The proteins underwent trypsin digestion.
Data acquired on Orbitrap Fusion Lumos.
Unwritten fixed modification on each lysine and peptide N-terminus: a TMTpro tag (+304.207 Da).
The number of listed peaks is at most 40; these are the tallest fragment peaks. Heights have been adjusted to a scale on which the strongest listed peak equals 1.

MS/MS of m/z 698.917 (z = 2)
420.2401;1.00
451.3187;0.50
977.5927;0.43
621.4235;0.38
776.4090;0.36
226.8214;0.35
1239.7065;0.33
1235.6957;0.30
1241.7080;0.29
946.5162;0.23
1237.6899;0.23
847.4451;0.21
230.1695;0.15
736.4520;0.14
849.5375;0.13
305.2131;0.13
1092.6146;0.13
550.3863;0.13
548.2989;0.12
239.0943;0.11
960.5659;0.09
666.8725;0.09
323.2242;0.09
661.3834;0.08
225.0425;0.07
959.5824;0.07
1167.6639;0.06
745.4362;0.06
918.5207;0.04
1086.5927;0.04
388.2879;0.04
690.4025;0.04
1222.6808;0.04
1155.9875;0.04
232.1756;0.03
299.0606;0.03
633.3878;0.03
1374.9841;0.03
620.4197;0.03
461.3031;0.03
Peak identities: 451.3187 [y1]; 550.3863 [y2]; 621.4235 [y3]; 736.4520 [y4]; 849.5375 [y5]; 977.5927 [y6]; 420.2401 [b1]; 548.2989 [b2]; 661.3834 [b3]; 776.4090 [b4]; 847.4451 [b5]; 946.5162 [b6]; 959.5824 [y6-H2O]; 960.5659 [y6-NH3]; 633.3878 [a3]; 918.5207 [a6]; 690.4025 [parent-NH3++]; 305.2131 [cleaved tag]
Proposed peptide: N(+0.98)QLDAVK, probability 0.99
Modifications: deamidation on N1 | Monoisotopic mass: 1395.8219 Da | Explained intensity: 62% | Cleavages seen: 6 of 6 | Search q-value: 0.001 | From protein: DNA-directed RNA polymerase subunit beta (rpoB, Q6MJ09) | Taxon: Bdellovibrio bacteriovorus | Measured neutral mass: 1395.819 Da | Residues whose order the peaks leave open: none